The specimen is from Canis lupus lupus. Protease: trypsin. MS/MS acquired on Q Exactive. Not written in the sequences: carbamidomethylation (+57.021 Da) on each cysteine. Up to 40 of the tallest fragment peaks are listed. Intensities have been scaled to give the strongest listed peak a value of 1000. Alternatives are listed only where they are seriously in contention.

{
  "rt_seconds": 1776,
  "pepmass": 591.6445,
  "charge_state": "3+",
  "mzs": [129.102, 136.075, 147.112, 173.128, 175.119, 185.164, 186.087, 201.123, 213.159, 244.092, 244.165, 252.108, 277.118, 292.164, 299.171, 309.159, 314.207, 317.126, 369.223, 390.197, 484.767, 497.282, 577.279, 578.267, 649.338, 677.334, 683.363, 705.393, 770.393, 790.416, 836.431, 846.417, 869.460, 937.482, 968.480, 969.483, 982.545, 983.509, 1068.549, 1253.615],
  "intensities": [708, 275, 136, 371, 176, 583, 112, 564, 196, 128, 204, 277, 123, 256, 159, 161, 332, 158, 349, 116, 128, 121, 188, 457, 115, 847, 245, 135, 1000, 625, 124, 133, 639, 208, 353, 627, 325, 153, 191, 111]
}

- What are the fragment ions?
  immonium Y 136.075; y2 244.165; b2 252.108; internal GQI 299.171; internal MGQ 317.126; y3-NH3 390.197; b6 578.267; a7 649.338; b7 677.334; y6 705.393; b8 790.416; y7 836.431; b9 937.482; y8 983.509; b12 1253.615

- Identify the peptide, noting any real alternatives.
  HNPTGAVLFMGQIYKP - 0.99

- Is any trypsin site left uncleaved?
  There are none.